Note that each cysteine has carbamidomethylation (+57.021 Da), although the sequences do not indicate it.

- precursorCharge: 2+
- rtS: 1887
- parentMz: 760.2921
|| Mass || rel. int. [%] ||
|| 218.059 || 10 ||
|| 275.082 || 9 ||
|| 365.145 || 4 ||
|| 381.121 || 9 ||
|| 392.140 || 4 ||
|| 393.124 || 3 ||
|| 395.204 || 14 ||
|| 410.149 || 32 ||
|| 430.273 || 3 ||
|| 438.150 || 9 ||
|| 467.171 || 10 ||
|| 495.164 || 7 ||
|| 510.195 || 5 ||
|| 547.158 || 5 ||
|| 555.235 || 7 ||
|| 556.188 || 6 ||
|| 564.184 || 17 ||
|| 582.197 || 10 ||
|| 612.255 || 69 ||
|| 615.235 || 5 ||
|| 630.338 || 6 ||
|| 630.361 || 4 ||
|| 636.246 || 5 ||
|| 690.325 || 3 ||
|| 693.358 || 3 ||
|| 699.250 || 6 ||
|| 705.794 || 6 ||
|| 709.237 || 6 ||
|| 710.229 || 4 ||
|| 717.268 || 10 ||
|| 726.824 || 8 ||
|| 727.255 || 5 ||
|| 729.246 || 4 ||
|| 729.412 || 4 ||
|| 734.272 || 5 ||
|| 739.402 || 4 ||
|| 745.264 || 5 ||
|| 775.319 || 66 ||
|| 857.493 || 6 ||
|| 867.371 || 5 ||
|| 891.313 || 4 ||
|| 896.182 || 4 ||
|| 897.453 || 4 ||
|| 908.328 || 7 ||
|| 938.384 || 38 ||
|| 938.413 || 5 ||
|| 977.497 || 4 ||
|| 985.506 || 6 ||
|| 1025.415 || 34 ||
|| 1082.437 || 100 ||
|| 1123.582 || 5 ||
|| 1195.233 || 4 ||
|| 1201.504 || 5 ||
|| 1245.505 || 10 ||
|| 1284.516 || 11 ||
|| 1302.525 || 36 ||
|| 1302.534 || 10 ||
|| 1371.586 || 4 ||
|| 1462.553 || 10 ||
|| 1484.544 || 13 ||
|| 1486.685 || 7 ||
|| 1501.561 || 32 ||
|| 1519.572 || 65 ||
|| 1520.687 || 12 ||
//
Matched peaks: [(395.204, "y3"), (555.235, "y4"), (612.255, "y5"), (775.319, "y6"), (938.384, "y7"), (1025.415, "y8"), (1082.437, "y9"), (1245.505, "y10"), (1302.525, "y11"), (1462.553, "y12"), (218.059, "b2"), (275.082, "b3"), (438.150, "b4"), (495.164, "b5"), (582.197, "b6"), (745.264, "b7"), (908.328, "b8"), (1284.516, "y11-H2O"), (564.184, "b6-H2O"), (727.255, "b7-H2O"), (410.149, "a4"), (467.171, "a5"), (717.268, "a7"), (1519.572, "parent"), (365.145, "internal-GYGS"), (381.121, "internal-CGY")]
Sequence: GCGYGSYYGCGYR 99%
Mods: only the fixed ones
Molecular formula: C65H86N18O21S2
Precursor mass error: +2.6 ppm
Explained intensity: 72%
Bonds covered: 10 of 12
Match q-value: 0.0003
Neutral mass: 1518.570 Da
Peptide ends: one end was not made by the enzyme

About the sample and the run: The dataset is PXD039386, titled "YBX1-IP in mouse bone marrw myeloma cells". Species: Mus musculus. Proteins interacting with YBX1 were immunoprecipitated from total lysate of mouse bone marrow myeloma cells using a YBX1 antibody and identified by mass spectrometry. Experimental condition: material: bone marrow myeloma cells; treatment: immunoprecipitation with anti-YBX1 antibody; extract: YBX1 immunoprecipitate, in-gel trypsin digest. Protease for the digest: trypsin. The peptide ions were fragmented by CID; the mass spectrometer was Q Exactive HF.